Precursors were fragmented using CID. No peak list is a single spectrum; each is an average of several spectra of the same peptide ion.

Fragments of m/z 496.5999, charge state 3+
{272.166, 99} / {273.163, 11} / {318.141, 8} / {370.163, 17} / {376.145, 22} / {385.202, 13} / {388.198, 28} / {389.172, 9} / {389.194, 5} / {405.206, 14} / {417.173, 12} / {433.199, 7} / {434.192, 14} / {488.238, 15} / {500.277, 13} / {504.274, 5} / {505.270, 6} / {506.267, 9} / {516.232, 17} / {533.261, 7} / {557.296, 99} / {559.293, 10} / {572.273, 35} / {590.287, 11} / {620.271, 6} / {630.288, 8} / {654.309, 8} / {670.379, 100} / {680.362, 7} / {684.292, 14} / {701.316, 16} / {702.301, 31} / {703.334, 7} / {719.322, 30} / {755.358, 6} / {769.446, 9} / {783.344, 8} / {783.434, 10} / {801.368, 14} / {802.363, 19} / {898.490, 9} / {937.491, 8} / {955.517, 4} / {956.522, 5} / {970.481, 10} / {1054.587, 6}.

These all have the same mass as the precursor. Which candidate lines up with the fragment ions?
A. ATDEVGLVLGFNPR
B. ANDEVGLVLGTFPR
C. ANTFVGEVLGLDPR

C
Matched b and y ions per candidate: 6 for A, 1 for B and 12 for C.

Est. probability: 99%
Fragment ions: 272.166 = y2 | 370.163 = y3-NH3 | 385.202 = int VGEV | 405.206 = int TFVG | 417.173 = b4-NH3 | 433.199 = int FVGE | 434.192 = b4 | 500.277 = y4 | 505.270 = a5 | 516.232 = b5-NH3 | 533.261 = b5 | 557.296 = y5 | 572.273 = b6-H2O | 590.287 = b6 | 670.379 = y6 | 701.316 = b7-H2O | 702.301 = b7-NH3 | 719.322 = b7 | 769.446 = y7 | 801.368 = b8-NH3 | 898.490 = y8 | 937.491 = y9-H2O | 955.517 = y9 | 956.522 = y9 13C | 970.481 = b10-H2O | 1054.587 = y10